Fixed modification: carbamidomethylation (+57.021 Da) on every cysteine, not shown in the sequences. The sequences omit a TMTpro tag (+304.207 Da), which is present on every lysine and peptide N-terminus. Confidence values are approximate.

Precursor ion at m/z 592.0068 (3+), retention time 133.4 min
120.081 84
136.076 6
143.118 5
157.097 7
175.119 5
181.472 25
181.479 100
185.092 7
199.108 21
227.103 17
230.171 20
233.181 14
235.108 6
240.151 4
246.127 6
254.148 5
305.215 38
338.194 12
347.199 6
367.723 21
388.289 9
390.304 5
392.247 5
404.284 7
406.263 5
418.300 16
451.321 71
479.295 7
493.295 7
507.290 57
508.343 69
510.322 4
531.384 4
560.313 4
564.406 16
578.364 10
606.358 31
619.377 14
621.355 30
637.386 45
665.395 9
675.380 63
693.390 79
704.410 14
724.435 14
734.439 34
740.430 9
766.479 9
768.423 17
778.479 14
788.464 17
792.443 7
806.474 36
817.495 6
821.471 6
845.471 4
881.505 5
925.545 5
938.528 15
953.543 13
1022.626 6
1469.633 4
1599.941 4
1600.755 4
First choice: W[Oxidation]VSIFSPEGK
P(correct): 90%
Also possible: none close
Modified residues: oxidation on W1; Formula: C71[13C]14H130N14[15N]4O22; Mass error: +1.6 ppm; Explained intensity: 64%; Bond coverage: 9 of 9; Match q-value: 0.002; Measured neutral mass: 1772.999 Da; Order taken from the database: none
Fragment ions:
120.081	imm(F)
693.390	b3
451.321	y1
508.343	y2
675.380	b3-H2O
507.290	b1
637.386	y3
305.215	cleaved tag
806.474	b4
734.439	y4
606.358	b2
367.723	y4²⁺
199.108	internal PE-CO
788.464	b4-H2O
227.103	internal PE
778.479	a4
619.377	y3-H2O
953.543	b5
578.364	a2
665.395	a3
479.295	a1
185.092	internal SP
157.097	internal SP-CO
821.471	y5
235.108	internal FS
925.545	a5

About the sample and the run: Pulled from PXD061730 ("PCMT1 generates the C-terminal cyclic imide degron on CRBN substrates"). The study's record names Homo sapiens and Mus musculus. The sample: run type: fraction series; material: hippocampus; tmt channels: wild type and Crbn knockout mice (4 each); fraction: 10. Proteolytic enzyme: trypsin. Note that the data were acquired on Orbitrap Eclipse with HCD fragmentation.